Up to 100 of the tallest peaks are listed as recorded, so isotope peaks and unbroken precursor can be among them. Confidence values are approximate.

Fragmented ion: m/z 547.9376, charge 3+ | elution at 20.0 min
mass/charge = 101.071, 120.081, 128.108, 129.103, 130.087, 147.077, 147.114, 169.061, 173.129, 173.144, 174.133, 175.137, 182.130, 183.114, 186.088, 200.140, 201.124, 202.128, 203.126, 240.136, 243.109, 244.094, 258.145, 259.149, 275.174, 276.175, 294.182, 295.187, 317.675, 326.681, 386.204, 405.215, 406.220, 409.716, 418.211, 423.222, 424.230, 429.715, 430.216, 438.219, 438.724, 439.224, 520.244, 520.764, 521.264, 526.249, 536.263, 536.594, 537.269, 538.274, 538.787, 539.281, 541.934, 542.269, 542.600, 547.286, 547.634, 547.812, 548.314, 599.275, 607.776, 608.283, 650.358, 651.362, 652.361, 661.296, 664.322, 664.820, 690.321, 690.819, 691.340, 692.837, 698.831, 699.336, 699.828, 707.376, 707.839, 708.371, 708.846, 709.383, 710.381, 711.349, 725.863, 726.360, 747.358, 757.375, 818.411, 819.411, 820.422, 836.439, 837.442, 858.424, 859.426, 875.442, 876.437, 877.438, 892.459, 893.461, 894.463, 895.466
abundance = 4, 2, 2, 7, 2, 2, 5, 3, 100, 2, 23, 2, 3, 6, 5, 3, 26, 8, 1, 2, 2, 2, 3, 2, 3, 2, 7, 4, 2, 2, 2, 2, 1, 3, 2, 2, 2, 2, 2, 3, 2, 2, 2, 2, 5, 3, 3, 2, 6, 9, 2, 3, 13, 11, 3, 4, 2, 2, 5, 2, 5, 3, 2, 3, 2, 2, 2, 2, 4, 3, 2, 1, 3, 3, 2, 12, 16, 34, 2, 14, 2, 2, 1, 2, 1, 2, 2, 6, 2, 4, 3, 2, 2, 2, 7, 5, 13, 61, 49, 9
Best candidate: none found
Observed mass: 1640.791 Da

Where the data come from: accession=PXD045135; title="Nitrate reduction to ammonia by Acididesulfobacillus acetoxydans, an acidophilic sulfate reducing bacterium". The sample analysed here came from Acididesulfobacillus acetoxydans. Protein cleavage by trypsin. Precursors were fragmented using HCD; instrument: Orbitrap Exploris 480.